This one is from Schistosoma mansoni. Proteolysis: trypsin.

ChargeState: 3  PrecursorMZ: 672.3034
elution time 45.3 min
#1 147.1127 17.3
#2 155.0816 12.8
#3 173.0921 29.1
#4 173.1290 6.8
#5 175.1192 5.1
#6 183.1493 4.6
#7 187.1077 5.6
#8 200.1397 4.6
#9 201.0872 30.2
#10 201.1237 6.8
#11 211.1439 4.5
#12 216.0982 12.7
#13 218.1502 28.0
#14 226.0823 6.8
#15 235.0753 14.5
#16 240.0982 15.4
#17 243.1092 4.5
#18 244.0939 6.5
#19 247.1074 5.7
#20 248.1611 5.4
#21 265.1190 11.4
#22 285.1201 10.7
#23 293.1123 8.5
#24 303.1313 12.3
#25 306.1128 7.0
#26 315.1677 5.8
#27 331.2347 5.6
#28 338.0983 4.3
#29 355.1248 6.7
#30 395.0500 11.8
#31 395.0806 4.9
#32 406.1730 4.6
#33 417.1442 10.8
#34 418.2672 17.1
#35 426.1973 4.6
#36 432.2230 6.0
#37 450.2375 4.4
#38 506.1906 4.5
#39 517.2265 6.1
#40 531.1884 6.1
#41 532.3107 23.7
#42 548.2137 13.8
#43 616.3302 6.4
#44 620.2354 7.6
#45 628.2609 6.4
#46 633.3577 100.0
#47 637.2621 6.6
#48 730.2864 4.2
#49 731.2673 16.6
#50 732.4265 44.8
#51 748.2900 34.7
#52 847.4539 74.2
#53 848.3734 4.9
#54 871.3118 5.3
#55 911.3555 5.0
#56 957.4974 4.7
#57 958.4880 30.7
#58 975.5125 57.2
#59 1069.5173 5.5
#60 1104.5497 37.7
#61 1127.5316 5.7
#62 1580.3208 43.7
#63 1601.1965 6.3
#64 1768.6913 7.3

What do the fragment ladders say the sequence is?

A precursor at m/z 672.3034 with charge 3+ means a neutral mass of 2013.888 Da.

y ladder, starting at 19.018 for water plus a proton, read from the C-terminus:
y1 147.1127: +128.0949 = K
y2 218.1502: +71.0375 = A
y3 331.2347: +113.0845 = L/I
y4 418.2672: +87.0325 = S
y5 532.3107: +114.0435 = N
y6 633.3577: +101.0470 = T
y7 732.4265: +99.0688 = V
y8 847.4539: +115.0274 = D
y9 975.5125: +128.0586 = Q
y10 1104.5497: +129.0372 = E
Remaining mass between the last y ion and MH+: 910.35 = a gap, not read here

b ladder, read from the N-terminal end, beginning with a proton (1.007):
b2 201.0872: +200.0799 = perhaps A + E (order unknown)
b ion 506.1906: +305.1034 = a gap, not read here
b ion 620.2354: +114.0448 = N
b ion 748.2900: +128.0546 = Q
b ion 911.3555: +163.0655 = Y

Partial sequence: <gap 200.0799><gap 305.1034>NQYEQDVTNSLAK. L is written for L/I.

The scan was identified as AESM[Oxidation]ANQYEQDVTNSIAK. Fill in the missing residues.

AE weighs 200.080, for the gap of 200.0799.
SM[Oxidation]A weighs 305.105, for the gap of 305.1034.
Whole peptide: calculated 2013.895 Da, measured 2013.888.

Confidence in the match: high
Explained peaks: 147.1127 [y1], 218.1502 [y2], 331.2347 [y3], 418.2672 [y4], 532.3107 [y5], 633.3577 [y6], 732.4265 [y7], 847.4539 [y8], 975.5125 [y9], 1104.5497 [y10], 201.0872 [b2], 506.1906 [b5], 620.2354 [b6], 748.2900 [b7], 911.3555 [b8], 200.1397 [y2-H2O], 201.1237 [y2-NH3], 616.3302 [y6-NH3], 957.4974 [y9-H2O], 958.4880 [y9-NH3], 417.1442 [b4-H2O], 730.2864 [b7-H2O], 731.2673 [b7-NH3], 173.0921 [a2], 216.0982 [TN internal], 235.0753 [SM[Oxidation] internal], 243.1092 [NQ internal], 244.0939 [QD internal], 265.1190 [YE-CO internal], 285.1201 [TNS-H2O internal], 293.1123 [YE internal], 303.1313 [TNS internal], 306.1128 [SM[Oxidation]A internal], 315.1677 [VTN internal], 406.1730 [NQY internal]